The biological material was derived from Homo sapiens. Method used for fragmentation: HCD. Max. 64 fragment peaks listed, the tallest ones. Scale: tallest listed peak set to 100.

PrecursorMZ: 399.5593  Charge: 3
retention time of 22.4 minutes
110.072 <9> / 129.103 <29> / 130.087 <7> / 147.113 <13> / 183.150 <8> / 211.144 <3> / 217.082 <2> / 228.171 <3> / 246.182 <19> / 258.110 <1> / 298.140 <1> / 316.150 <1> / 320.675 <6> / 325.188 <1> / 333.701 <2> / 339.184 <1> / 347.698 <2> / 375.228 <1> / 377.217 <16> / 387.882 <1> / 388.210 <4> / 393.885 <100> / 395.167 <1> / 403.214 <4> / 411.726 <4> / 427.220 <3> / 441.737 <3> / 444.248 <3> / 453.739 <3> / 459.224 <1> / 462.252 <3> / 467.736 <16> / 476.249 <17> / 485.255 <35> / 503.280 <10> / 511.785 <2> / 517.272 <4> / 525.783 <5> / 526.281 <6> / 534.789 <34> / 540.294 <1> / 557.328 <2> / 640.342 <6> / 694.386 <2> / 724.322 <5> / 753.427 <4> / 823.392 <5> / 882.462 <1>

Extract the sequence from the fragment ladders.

The precursor at m/z 399.5593, charge 3+, has a neutral mass of 1195.656 Da.

y-ion series, C-terminus onward, starting at 19.018 (water plus a proton):
y1 147.113: +128.095 = K
y2 246.182: +99.069 = V
y3 375.228: +129.046 = E
y4 503.280: +128.052 = Q
y5 640.342: +137.062 = H
y6 753.427: +113.085 = L/I
y7 882.462: +129.035 = E
Beyond the last y ion, up to the whole peptide (MH+): 314.20 = a gap, left open

b ions in order from the N-terminus, measured from a proton (1.007):
b2 228.171: +227.164 = maybe K + V; order not shown
b4 444.248: +216.077 = maybe D + T, or E + S; order not shown
b5 557.328: +113.080 = L/I
b6 694.386: +137.058 = H

Between the cleavages of b 228.171 and y 882.462, by the precursor mass: 87.04 = S

Putting the steps together: [227.164]SELHQEVK. This is not a full sequence. Leu and Ile weigh the same, so both are written L.

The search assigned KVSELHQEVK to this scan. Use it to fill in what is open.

- KV: calculated 227.163, observed 227.164
Peptide mass: 1195.656 Da (calculated).

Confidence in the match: 99%
Ions assigned:
147.113 y1
246.182 y2
375.228 y3
503.280 y4
640.342 y5
320.675 y5 2+
753.427 y6
377.217 y6 2+
882.462 y7
441.737 y7 2+
485.255 y8 2+
534.789 y9 2+
228.171 b2
444.248 b4
557.328 b5
694.386 b6
347.698 b6 2+
411.726 b7 2+
476.249 b8 2+
525.783 b9 2+
129.103 y1-H2O
130.087 y1-NH3
526.281 y9-NH3 2+
211.144 b2-NH3
427.220 b4-NH3
339.184 b6-NH3 2+
403.214 b7-NH3 2+
467.736 b8-NH3 2+
517.272 b9-NH3 2+
393.885 precursor-NH3 3+
217.082 int. SE
258.110 int. QE
298.140 int. VSE-H2O
316.150 int. VSE
395.167 int. HQE
110.072 immonium H